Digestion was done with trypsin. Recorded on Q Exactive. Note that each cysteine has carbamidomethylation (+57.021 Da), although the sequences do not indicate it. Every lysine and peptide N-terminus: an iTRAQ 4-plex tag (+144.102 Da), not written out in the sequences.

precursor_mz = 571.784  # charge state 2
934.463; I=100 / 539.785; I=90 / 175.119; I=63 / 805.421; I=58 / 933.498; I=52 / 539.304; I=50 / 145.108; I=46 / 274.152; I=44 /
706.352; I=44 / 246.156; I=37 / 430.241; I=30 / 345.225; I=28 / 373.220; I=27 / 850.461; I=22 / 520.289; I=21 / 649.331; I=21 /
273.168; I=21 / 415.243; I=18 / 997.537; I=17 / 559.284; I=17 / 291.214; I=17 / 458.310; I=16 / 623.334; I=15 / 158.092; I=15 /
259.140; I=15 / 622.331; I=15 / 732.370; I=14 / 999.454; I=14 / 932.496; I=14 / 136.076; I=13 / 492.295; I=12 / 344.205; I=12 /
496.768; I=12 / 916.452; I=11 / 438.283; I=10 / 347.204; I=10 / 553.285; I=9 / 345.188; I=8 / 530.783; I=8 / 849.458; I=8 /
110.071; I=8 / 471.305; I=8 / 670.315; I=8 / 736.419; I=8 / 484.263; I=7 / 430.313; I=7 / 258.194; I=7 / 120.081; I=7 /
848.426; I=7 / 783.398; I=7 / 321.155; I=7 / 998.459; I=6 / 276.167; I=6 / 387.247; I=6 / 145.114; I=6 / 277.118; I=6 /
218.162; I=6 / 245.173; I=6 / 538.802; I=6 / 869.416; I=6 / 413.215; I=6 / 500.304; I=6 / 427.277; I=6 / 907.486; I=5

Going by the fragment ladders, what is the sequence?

At charge 2+, a precursor m/z of 571.784 gives a neutral mass of 1141.553 Da.

y ladder, read from the C-terminal end, beginning with water plus a proton (19.018):
y1 175.119: +156.101 = R
y2 276.167: +101.048 = T
y3 347.204: +71.037 = A
y ion 869.416: +522.212 = an open gap
Intact peptide (MH+) less the final y ion: 273.14 = E with the terminal +144.10

Start at 1.007 (a proton) and follow the b series from the N-terminus:
b1 274.152: +273.145 = E with the terminal +144.10
b2 373.220: +99.068 = V
b3 520.289: +147.069 = F
b4 649.331: +129.042 = E

Between the cleavages of b 649.331 and y 347.204, by the precursor mass: 147.03 = M(+15.99)

The match is EVFEM[Oxidation]ATR (calculated mass 1141.556 Da).

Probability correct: 99%
Fragment ions:
  120.08 Imm-F
  145.11 cleaved tag
  158.09 y(1)-NH3
  175.12 y(1)
  246.16 a(1)
  259.14 y(2)-NH3
  274.15 b(1)
  276.17 y(2)
  345.23 a(2)
  347.20 y(3)
  373.22 b(2)
  430.24 y(4)-CH4SO
  492.30 a(3)
  520.29 b(3)
  539.79 p-CH4SO 2+
  559.28 y(5)-CH4SO
  649.33 b(4)
  706.35 y(6)-CH4SO
  732.37 b(5)-CH4SO
  805.42 y(7)-CH4SO
  869.42 y(7)